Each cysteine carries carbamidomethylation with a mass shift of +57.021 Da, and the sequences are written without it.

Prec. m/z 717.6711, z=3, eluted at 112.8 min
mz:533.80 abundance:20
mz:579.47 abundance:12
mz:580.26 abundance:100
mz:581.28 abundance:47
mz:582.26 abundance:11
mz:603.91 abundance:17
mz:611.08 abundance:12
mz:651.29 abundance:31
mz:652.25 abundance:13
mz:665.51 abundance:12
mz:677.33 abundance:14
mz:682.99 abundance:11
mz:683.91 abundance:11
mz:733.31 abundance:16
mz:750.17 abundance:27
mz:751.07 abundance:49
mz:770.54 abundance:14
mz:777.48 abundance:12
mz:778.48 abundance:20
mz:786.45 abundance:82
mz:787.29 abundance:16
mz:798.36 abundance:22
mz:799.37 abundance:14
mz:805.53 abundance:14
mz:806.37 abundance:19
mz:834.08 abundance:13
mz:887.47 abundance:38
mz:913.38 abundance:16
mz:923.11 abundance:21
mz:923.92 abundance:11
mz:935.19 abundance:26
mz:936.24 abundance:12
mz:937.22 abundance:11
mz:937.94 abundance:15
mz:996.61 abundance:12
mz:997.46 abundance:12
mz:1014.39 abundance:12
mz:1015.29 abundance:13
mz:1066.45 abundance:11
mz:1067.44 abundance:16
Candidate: YAACNAVGQMATDFAPGFQK[+4.0251]
Probability: 90%
Mods: a SILAC label on K20; Calculated monoisotopic mass: 2149.9863 Da; Explained intensity: 56%; Bonds covered: 7 of 19; Organism: Homo sapiens; Precursor neutral mass: 2149.991 Da; Order taken from the database: Y1-V7, G8-M10, P16-K20
Matched peaks: 580.26 y5 | 651.29 y6 | 798.36 y7 | 913.38 y8 | 1014.39 y9 | 750.17 b7 | 1066.45 b10 | 533.80 b10++ | 677.33 b13++ | 997.46 y9-NH3 | 751.07 y14++ or b14++ | 777.48 b15-H2O++ or y15-H2O++ | 786.45 y15++ or b15++ | 581.28 y5 iso1 | 652.25 y6 iso1 | 799.37 y7 iso1

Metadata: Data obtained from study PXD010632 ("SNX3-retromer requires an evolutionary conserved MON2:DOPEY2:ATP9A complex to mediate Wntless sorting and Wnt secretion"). Derived from Homo sapiens. Sample conditions: strain: RPE-1; material: cell lysate; extract: GFP nanotrap immunoprecipitation; silac channels: GFP (light), GFP-SNX3 (medium), GFP-SNX12 (heavy). The digesting enzyme was trypsin. Recorded with CID fragmentation (instrument: LTQ Orbitrap Velos). Fragments were measured at unit resolution, so match them within 0.5 m/z.